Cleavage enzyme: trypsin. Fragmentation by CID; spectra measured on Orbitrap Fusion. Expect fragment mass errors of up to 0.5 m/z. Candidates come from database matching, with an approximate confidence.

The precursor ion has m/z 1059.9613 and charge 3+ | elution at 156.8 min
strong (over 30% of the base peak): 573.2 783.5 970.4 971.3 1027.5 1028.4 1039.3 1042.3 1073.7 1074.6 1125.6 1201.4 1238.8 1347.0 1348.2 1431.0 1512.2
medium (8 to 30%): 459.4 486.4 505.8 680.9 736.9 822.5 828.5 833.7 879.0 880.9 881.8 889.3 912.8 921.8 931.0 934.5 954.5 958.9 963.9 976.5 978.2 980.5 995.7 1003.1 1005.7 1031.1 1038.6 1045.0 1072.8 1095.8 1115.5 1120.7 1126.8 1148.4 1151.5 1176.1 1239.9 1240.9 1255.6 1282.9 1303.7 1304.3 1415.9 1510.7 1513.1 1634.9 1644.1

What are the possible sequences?
1. [TMT6plex]-TQNPLNLDLPSLVLK[TMT6plex]PVVYEPLTR (firm)

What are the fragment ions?
486.4 y4+
976.5 y8+
1073.7 y9+
1431.0 y10+
822.5 y12++
879.0 y13++
970.4 y15++
1027.5 y16++
1303.7 y21++
459.4 b2+
573.2 b3+
783.5 b5+
1125.6 b8+
1238.8 b9+
1634.9 b13+
1151.5 b17++
1347.0 b20++
1074.6 y9+ isotope
1126.8 b8+ isotope
1239.9 b9+ isotope

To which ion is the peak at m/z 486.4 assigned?
The peak at m/z 486.4 is y4+: the last 4 residues (PLTR), charge 1+.

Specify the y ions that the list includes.
y4, y8, y9, y10, y12, y13, y15, y16 and y21.

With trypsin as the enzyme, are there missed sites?
None were missed.